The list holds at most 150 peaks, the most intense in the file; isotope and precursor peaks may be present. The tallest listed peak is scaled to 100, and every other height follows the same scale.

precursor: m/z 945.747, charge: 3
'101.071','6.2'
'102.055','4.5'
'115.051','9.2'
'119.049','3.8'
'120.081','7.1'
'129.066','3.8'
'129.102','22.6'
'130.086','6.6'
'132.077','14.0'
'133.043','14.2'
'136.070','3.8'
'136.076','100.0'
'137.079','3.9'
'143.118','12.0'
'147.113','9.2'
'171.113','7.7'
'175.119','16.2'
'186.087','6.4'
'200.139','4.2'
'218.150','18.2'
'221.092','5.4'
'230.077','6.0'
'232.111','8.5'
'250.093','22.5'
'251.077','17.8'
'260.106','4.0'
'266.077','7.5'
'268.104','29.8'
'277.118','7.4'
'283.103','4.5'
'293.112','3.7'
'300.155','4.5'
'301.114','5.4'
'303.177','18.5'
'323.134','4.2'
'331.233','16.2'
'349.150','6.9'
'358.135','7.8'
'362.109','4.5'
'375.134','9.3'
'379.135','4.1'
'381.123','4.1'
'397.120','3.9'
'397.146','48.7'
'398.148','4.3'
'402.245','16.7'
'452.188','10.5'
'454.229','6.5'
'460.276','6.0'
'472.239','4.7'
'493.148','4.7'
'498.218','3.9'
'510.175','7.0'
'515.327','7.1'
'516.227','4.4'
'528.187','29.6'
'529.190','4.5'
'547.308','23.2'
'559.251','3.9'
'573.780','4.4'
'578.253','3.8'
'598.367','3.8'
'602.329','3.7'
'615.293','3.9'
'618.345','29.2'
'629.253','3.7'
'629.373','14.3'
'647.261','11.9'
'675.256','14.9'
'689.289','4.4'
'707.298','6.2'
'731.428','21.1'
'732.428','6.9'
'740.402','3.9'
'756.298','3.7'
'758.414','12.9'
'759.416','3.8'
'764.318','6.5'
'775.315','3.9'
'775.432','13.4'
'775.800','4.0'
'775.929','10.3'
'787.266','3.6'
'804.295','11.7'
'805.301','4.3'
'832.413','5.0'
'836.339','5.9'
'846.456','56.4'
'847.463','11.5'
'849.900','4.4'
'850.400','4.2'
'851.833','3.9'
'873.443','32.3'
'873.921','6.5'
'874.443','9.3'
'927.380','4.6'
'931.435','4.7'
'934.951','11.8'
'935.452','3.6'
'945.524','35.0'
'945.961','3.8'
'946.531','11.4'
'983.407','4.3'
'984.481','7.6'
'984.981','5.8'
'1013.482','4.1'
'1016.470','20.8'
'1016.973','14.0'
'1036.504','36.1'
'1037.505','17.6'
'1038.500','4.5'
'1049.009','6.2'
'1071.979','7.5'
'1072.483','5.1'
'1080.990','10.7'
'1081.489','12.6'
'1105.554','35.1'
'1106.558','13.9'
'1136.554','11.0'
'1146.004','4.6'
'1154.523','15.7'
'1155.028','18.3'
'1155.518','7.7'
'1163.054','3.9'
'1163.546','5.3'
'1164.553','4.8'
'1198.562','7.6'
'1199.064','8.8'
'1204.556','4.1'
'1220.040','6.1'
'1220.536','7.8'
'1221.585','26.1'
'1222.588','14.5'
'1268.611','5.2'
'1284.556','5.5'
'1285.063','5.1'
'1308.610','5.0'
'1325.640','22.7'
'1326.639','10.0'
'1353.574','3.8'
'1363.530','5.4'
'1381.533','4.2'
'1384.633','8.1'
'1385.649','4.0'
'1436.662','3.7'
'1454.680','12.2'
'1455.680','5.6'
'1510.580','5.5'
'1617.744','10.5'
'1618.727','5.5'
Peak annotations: 136.076: imm. Y; 846.456: y8; 397.146: b3; 1105.554: y10; 268.104: b2; 528.187: b4; 618.345: y6; 547.308: y5; 1325.640: y12; 129.102: y1-H2O; 250.093: b2-H2O; 731.428: y7; 1016.470: y18++; 1155.028: y20++ 13C; 218.150: y2; 251.077: b2-NH3; 331.233: y3; 1154.523: y20++; 675.256: b5; 133.043: imm. C(cam); 1016.973: y18++ 13C; 1106.558: y10 13C; 1081.489: y19++ 13C; 1454.680: y13; 647.261: a5; 804.295: b6; 847.463: y8 13C; 1080.990: y19++; 1617.744: y14; 1326.639: y12 13C; 375.134: C(+57.02)VD internal; 147.113: y1; 232.111: C(+57.02)V-CO internal; 1220.536: y21++ 13C; 1071.979: y19-H2O++; 277.118: FE internal; 120.081: imm. F; 510.175: b4-H2O; 732.428: y7 13C; 130.086: y1-NH3; 1220.040: y21++; 230.077: ND internal; 460.276: y4; 1455.680: y13 13C; 1510.580: b12; 1284.556: y22++; 301.114: EGN internal; 1363.530: b11-H2O; 221.092: GY internal; 1268.611: y11; 1072.483: y19-H2O++ 13C; 1285.063: y22++ 13C; 1308.610: y12-NH3; 1146.004: y20-NH3++; 529.190: b4 13C; 300.155: DLA internal; 102.055: imm. E; 283.103: H(+15.99)E internal; 805.301: b6 13C; 398.148: b3 13C; 200.139: y2-H2O; 381.123: GYC(+57.02) internal; 379.135: b3-H2O; 260.106: C(+57.02)V internal; 775.800: b13-NH3++; 137.079: imm. Y 13C; 1436.662: y13-H2O; 293.112: YE internal; 787.266: b6-NH3
Potential peptides:
- NH(+15.99)EMFEGNDKYEGYC(+57.02)VDLASEIAK (secure, 99%)
Share of listed intensity explained: 58% | Cleavages seen: 18 of 23

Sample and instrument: The origin of the sample is Sus scrofa domesticus. Experimental condition: material: cerebellar synaptosome AMPA receptor complexes; treatment: GluA4 nanobody (Nb74) pull-down. Digestion was done with trypsin. Spectra were acquired by HCD fragmentation; the instrument was Q Exactive Plus.